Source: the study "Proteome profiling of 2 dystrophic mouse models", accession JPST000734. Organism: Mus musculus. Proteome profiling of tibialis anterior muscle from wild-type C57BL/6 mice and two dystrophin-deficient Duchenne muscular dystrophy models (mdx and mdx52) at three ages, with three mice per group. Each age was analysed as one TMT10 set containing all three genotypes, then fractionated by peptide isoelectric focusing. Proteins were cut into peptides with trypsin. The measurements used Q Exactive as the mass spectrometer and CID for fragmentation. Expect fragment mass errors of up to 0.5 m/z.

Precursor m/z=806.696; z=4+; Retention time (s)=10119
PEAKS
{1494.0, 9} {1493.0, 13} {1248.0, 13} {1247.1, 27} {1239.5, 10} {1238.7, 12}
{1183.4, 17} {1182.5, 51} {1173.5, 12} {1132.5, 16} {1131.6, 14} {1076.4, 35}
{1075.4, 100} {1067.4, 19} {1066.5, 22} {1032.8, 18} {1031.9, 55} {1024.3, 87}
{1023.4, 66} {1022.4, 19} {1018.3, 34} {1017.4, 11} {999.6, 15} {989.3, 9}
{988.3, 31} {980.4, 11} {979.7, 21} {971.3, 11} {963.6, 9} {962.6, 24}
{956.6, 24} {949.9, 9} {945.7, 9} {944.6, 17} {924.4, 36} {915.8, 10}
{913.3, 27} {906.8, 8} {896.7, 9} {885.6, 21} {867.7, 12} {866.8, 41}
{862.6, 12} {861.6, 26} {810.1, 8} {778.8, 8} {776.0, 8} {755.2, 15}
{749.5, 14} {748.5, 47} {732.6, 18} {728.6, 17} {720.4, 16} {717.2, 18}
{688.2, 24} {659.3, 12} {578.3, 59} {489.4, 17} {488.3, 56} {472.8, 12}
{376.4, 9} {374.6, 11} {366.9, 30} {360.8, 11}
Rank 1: (tmt)-SGNPYITLSSQDINNK(tmt)WDTVRK(tmt)
Reliability: 0.99
Matched intensity: 51%; Bond coverage: 12 of 21; From protein: Alpha-actinin-3 (Actn3, O88990); Location: 601-622; Protein's organism: Mus musculus
What each peak is: 366.9 = y4²⁺, 376.4 = y1, 488.3 = b3, 489.4 = b3 iso1, 659.3 = y12³⁺, 688.2 = y13³⁺, 717.2 = y14³⁺, 732.6 = y4, 748.5 = b5, 749.5 = b5 iso1, 810.1 = y9²⁺, 861.6 = b6, 862.6 = b6 iso1, 866.8 = y10²⁺, 913.3 = y19³⁺, 924.4 = y11²⁺, 944.6 = b7-H2O, 945.7 = b7-H2O iso1, 962.6 = b7, 963.6 = b7 iso1, 988.3 = y12²⁺, 1031.9 = y13²⁺, 1075.4 = y14²⁺, 1131.6 = y15²⁺, 1182.5 = y16²⁺, 1238.7 = y17²⁺, 1493.0 = b12, 1494.0 = b12 iso1